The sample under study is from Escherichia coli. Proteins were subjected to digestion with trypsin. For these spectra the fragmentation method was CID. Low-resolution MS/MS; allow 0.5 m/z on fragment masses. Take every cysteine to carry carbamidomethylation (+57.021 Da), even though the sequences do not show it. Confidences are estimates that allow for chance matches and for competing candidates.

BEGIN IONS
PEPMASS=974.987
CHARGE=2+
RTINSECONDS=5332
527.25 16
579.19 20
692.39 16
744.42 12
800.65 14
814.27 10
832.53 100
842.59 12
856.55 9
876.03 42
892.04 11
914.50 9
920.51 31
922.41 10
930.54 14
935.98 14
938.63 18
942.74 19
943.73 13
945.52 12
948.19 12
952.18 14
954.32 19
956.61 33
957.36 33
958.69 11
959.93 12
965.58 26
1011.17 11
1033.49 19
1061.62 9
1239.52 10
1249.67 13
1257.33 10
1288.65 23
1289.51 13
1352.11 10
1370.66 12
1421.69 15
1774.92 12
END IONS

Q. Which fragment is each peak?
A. y4 at 579.19; y5 at 692.39; y7 at 920.51; y8 at 1033.49; y10 at 1249.67; y14^2 at 832.53; y15^2 at 876.03; b13 at 1370.66; b16 at 1774.92

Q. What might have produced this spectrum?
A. VVSPESTSEIDIIM[+15.9949]AWR
Confidence: very high, 99%
Not ruled out: none in contention

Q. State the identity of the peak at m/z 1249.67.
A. The ion observed at m/z 1249.67 is y10. It represents the last 10 residues (SEIDIIMAWR), charge 1+.

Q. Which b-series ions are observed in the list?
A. b13 and b16.